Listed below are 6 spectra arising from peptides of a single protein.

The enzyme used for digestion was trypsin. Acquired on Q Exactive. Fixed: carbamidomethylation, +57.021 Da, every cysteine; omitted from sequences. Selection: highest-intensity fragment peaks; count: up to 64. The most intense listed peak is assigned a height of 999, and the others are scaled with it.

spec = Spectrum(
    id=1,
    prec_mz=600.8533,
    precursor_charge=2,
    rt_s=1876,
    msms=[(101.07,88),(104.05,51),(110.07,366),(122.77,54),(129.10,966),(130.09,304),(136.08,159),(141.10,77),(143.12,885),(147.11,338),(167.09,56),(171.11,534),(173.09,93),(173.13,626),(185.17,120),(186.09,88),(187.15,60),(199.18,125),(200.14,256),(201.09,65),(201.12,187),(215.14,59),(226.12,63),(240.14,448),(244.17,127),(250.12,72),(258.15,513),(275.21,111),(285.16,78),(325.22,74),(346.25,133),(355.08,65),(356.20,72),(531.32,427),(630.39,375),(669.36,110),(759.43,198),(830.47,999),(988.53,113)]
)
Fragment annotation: 147.11 [y1] | 275.21 [y2] | 346.25 [y3] | 531.32 [y5] | 630.39 [y6] | 759.43 [y7] | 830.47 [y8] | 171.11 [b2] | 258.15 [b3] | 129.10 [y1-H2O] | 130.09 [y1-NH3] | 240.14 [b3-H2O] | 143.12 [a2] | 173.09 [AE-CO internal] | 173.13 [LS-CO internal] | 186.09 [GQ internal] | 200.14 [AK internal] | 201.09 [AE internal] | 201.12 [LS internal] | 285.16 [VGQ internal] | 356.20 [VGQA internal] | 101.07 [imm(Q)]
Assignment: GLSIAEVGQAKK (firm)

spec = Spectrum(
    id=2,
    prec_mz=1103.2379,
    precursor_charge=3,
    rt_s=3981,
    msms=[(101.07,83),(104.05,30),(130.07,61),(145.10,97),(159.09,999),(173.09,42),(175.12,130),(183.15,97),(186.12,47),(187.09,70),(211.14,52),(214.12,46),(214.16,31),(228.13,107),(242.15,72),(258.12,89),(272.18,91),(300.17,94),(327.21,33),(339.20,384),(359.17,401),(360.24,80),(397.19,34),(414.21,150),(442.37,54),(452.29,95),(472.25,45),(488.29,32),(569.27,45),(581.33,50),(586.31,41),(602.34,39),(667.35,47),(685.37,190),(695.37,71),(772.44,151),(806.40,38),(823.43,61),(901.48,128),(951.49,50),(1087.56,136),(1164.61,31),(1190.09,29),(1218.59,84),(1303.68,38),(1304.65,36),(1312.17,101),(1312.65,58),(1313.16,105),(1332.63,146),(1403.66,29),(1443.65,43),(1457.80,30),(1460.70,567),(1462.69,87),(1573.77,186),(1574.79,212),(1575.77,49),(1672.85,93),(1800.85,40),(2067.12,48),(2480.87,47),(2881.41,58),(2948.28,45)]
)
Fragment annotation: 175.12 [y1] | 360.24 [y3] | 488.29 [y4] | 602.34 [y5] | 772.44 [y7] | 901.48 [y8] | 1087.56 [y10] | 1218.59 [y11] | 1332.63 [y12] | 1403.66 [y13] | 1460.70 [y14] | 1573.77 [y15] | 1672.85 [y16] | 1312.17 [y24++] | 173.09 [b2] | 359.17 [b3] | 472.25 [b4] | 586.31 [b5] | 685.37 [b6] | 1443.65 [y14-NH3] | 569.27 [b5-NH3] | 667.35 [b6-H2O] | 145.10 [a2] | 183.15 [PL-CO internal] | 186.12 [GK internal] | 211.14 [PL internal] | 214.12 [NV internal] | 214.16 [LQ-CO internal] | 228.13 [LN internal] | 242.15 [LQ internal] | 258.12 [AW internal] | 272.18 [WL-CO internal] | 300.17 [WL internal] | 327.21 [LNV internal] | 339.20 [PLQ internal] | 414.21 [WLN internal] | 452.29 [PLQL internal] | 581.33 [PLQLE internal] | 695.37 [PLQLEN internal] | 101.07 [imm(Q)] | 104.05 [imm(M)] | 159.09 [imm(W)] | 1574.79 [y15 isotope]
Assignment: TAWLNVPLQLENQQVIGANMGEEGINQGKR (firm)

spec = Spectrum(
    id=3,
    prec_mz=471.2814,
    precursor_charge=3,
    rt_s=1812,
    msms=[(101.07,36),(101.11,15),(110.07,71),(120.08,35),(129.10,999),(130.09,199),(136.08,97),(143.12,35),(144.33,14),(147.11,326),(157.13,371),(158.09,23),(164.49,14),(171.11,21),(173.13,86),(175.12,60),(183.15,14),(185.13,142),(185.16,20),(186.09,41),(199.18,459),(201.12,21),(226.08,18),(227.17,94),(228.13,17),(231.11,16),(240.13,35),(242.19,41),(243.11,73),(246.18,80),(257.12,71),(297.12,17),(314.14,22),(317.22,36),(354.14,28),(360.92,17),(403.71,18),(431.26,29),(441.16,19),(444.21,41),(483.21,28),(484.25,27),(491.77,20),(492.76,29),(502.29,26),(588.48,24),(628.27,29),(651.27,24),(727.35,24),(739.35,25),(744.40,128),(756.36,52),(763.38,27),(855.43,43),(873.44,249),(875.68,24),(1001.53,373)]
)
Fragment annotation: 147.11 [y1] | 246.18 [y2] | 317.22 [y3] | 431.26 [y4] | 502.29 [y5] | 744.40 [y7] | 873.44 [y8] | 1001.53 [y9] | 227.17 [b2] | 129.10 [y1-H2O] | 130.09 [y1-NH3] | 855.43 [y8-H2O] | 492.76 [y9-NH3++] | 199.18 [a2] | 143.12 [AV-CO internal] | 157.13 [LA-CO internal] | 158.09 [AN-CO internal] | 171.11 [AV internal] | 185.13 [LA internal] | 186.09 [AN internal] | 242.19 [IK internal] | 243.11 [NQ internal] | 257.12 [ANA internal] | 314.14 [NQA internal] | 101.07 [imm(Q)] | 101.11 [imm(K)]
Assignment: ILAIKENQANAVK (firm)

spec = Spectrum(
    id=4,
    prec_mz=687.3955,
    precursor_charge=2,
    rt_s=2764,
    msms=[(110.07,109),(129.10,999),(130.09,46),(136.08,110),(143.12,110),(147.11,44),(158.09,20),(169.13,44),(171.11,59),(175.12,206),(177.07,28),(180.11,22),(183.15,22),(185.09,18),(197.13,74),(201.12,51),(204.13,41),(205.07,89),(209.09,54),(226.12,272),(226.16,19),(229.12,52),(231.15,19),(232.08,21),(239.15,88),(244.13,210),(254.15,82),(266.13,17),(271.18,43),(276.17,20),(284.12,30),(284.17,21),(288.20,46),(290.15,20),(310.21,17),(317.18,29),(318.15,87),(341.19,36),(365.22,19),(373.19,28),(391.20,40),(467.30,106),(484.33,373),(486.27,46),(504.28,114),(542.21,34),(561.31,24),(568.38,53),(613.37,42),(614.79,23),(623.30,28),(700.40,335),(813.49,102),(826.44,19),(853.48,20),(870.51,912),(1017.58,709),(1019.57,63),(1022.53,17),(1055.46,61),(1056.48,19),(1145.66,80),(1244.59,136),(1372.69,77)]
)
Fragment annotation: 175.12 [y1] | 288.20 [y2] | 484.33 [y4] | 613.37 [y5] | 700.40 [y6] | 813.49 [y7] | 870.51 [y8] | 1017.58 [y9] | 1145.66 [y10] | 229.12 [b2] | 504.28 [b4] | 561.31 [b5] | 158.09 [y1-NH3] | 271.18 [y2-NH3] | 467.30 [y4-NH3] | 853.48 [y8-NH3] | 486.27 [b4-H2O] | 201.12 [a2] | 143.12 [GL-CO internal] | 169.13 [PV-CO internal] | 171.11 [GL internal] | 197.13 [PV internal] | 244.13 [DK internal] | 276.17 [KF internal] | 310.21 [PVI internal] | 391.20 [DKF internal]
Assignment: IDKFGLSEPVIR (firm)

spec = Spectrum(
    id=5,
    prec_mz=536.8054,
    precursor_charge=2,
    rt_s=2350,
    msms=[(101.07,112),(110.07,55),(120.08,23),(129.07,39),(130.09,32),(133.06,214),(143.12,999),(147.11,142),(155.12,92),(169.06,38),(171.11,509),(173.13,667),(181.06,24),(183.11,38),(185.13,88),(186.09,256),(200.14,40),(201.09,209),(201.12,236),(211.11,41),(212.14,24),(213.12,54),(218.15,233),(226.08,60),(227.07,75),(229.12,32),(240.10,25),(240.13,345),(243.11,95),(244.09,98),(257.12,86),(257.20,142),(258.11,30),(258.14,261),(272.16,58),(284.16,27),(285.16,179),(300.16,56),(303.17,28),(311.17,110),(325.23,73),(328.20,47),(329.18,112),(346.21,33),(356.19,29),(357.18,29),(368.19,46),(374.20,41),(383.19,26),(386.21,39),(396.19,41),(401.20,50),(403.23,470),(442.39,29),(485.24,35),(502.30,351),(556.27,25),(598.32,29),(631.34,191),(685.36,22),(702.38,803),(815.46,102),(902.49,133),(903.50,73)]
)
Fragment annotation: 147.11 [y1] | 218.15 [y2] | 346.21 [y3] | 403.23 [y4] | 502.30 [y5] | 631.34 [y6] | 702.38 [y7] | 815.46 [y8] | 171.11 [b2] | 258.14 [b3] | 130.09 [y1-NH3] | 200.14 [y2-H2O] | 201.12 [y2-NH3] | 328.20 [y3-H2O] | 329.18 [y3-NH3] | 386.21 [y4-NH3] | 685.36 [y7-NH3] | 240.13 [b3-H2O] | 143.12 [a2] | 185.13 [IA internal] | 186.09 [GQ internal] | 201.09 [AE internal] | 211.11 [EV-H2O internal] | 229.12 [EV internal] | 257.12 [GQA internal] | 272.16 [SIA internal] | 285.16 [VGQ internal] | 300.16 [AEV internal] | 356.19 [VGQA internal] | 357.18 [AEVG internal] | 401.20 [SIAE internal] | 101.07 [imm(Q)]
Assignment: GLSIAEVGQAK (firm)

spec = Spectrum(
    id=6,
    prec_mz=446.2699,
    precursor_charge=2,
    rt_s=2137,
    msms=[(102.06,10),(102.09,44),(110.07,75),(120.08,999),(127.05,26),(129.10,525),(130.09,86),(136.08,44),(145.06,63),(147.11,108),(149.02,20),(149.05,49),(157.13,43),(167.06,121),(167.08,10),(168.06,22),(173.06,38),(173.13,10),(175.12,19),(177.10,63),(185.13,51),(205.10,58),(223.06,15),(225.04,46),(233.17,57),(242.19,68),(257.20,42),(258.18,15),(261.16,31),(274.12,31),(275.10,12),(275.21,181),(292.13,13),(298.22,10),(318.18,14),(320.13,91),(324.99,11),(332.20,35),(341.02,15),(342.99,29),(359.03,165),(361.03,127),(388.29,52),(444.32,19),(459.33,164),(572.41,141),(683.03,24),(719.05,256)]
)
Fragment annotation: 147.11 [y1] | 275.21 [y2] | 388.29 [y3] | 459.33 [y4] | 572.41 [y5] | 173.06 [b2] | 320.13 [b3] | 129.10 [y1-H2O] | 130.09 [y1-NH3] | 257.20 [y2-H2O] | 258.18 [y2-NH3] | 145.06 [a2] | 292.13 [a3] | 157.13 [LA-CO internal] | 177.10 [GF-CO internal] | 185.13 [LA internal] | 205.10 [GF internal] | 233.17 [FL-CO internal] | 242.19 [IK internal] | 261.16 [FL internal] | 298.22 [LAI internal] | 318.18 [GFL internal] | 332.20 [FLA internal] | 120.08 [imm(F)]
Assignment: DGFLAIKK (firm)

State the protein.
Protein translocase subunit SecD (secD, A0A0B7H0V4, Treponema phagedenis).

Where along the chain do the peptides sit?
ILAIKENQANAVK (132-144), GLSIAEVGQAK (167-177), GLSIAEVGQAKK (167-178), IDKFGLSEPVIR (192-203), DGFLAIKK (291-298), TAWLNVPLQLENQQVIGANMGEEGINQGKR (388-417).

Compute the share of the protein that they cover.
The protein has 582 residues and they cover 75 of them (13%).